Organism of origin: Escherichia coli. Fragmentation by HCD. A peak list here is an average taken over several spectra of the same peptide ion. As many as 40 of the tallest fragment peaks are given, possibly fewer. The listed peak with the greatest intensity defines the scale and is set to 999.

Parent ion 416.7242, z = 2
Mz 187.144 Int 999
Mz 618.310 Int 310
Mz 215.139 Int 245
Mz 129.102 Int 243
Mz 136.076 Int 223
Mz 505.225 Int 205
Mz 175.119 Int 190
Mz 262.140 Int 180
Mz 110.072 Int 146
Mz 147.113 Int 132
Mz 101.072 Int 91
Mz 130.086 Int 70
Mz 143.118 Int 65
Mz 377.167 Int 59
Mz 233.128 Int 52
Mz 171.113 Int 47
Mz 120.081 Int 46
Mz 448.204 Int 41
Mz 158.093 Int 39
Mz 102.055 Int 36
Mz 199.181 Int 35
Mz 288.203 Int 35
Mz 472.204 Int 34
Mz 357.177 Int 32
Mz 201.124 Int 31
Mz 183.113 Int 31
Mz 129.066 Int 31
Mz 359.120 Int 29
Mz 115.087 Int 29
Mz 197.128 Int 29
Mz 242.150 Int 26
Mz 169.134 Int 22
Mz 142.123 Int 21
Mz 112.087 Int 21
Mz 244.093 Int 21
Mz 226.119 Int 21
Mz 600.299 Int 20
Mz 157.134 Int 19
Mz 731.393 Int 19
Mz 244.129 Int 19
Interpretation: TLLGADDK - near certain
Mods: none
Chemical formula: C35H61N9O14
Monoisotopic mass: 831.4338 Da
From protein: Peptidase T (pepT, P29745)
Residues: 135-142
Peak labels: 147.11 y1 | 262.14 y2 | 377.17 y3 | 448.20 y4 | 505.23 y5 | 618.31 y6 | 731.39 y7 | 215.14 b2 | 129.10 y1-H2O | 130.09 y1-NH3 | 244.13 y2-H2O | 600.30 y6-H2O | 197.13 b2-H2O | 187.14 a2 | 101.07 int GA-CO | 129.07 int GA | 143.12 int LG-CO | 171.11 int LG | 242.15 int LGA | 244.09 int GAD | 357.18 int LGAD | 359.12 int GADD